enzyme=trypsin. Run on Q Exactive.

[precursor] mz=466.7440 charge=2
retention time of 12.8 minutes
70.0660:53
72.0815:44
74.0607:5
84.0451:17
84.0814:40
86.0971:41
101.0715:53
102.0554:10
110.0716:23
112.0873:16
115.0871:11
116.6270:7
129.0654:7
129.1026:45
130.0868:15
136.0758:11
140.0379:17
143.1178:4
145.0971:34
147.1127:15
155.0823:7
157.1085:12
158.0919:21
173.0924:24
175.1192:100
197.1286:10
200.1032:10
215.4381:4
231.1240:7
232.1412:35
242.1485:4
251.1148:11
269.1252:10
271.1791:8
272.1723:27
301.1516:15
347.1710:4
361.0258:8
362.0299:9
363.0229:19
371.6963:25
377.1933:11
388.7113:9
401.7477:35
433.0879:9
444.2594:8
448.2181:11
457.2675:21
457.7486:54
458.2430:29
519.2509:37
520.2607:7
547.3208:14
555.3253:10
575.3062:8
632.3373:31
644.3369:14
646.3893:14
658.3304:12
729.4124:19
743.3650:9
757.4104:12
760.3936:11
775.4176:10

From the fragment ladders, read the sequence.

Precursor: m/z 466.7440; charge: 2+; neutral mass: 931.473 Da.

Series: y; read from: C-terminus; start: water plus a proton (19.018):
y1 175.1192: +156.1014 = R
y2 232.1412: +57.0220 = G
y3 347.1710: +115.0298 = D
y4 448.2181: +101.0471 = T
y5 519.2509: +71.0328 = A
y6 632.3373: +113.0864 = L/I
y7 760.3936: +128.0563 = Q
Taking the last y ion from MH+ leaves 172.09 = possibly A + T (order not shown)

b ladder (N-terminus first), start = proton (1.007):
b2 173.0924: +172.0851 = possibly A + T (order not shown)
b3 301.1516: +128.0592 = Q

From these steps alone: {172.0851}QLATDGR. L stands for leucine or isoleucine, which have the same mass.

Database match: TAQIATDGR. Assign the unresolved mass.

TA weighs 172.085, for the gap of 172.0851.
Peptide mass: 931.472 Da (calculated).

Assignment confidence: 0.99
Explained peaks: 74.0607 a1, 84.0451 Imm-Q-NH3, 86.0971 Imm-L/I, 101.0715 Imm-Q, 112.0873 Imm-R-NH3, 145.0971 a2, 155.0823 b2-H2O, 157.1085 y1-H2O, 158.0919 y1-NH3, 173.0924 b2, 175.1192 y1, 232.1412 y2, 301.1516 b3, 347.1710 y3, 371.6963 y7-H2O++, 448.2181 y4, 519.2509 y5, 632.3373 y6, 743.3650 y7-NH3, 760.3936 y7